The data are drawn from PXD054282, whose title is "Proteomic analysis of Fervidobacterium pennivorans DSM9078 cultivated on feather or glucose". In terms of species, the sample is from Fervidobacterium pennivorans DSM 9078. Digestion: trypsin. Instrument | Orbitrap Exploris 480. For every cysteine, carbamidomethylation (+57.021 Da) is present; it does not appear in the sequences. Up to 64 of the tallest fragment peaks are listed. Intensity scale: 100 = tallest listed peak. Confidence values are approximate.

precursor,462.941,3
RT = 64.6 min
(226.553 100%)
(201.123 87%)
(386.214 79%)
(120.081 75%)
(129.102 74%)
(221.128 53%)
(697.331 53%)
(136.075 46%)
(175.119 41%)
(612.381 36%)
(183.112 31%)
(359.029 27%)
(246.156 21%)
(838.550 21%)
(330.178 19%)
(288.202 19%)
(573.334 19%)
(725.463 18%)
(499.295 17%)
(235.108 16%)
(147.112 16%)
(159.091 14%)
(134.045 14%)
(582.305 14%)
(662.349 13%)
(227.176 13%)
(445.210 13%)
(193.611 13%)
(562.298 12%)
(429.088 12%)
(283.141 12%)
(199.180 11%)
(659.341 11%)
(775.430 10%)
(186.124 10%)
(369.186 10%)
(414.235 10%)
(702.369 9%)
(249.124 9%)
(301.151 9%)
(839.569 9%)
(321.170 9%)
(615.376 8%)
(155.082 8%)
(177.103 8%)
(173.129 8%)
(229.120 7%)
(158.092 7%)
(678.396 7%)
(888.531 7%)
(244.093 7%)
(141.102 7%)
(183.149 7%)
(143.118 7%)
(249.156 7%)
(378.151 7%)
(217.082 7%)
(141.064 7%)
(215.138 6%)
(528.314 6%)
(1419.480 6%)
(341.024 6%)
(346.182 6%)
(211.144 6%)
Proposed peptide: TFDGKLILIPNR, 99%
PTMs: none
Calculated mass: 1385.8031 Da
Intensity explained: 34%
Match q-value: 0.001
Protein: Small-conductance mechanosensitive channel (Ferpe_1522, H9UDJ7)
Location: 135-146
Residues whose order the peaks leave open: T1-F2, D3-K5, P10-N11
Ions assigned: 120.081 is Imm-F | 158.092 is y1-NH3 | 175.119 is y1 | 193.611 is y3++ | 221.128 is a2 | 249.124 is b2 | 301.151 is int. DGK | 369.186 is y3-NH3 | 386.214 is y3 | 414.235 is int. DGKL | 499.295 is y4 | 612.381 is y5 | 662.349 is b6 | 725.463 is y6 | 775.430 is b7 | 838.550 is y7 | 888.531 is b8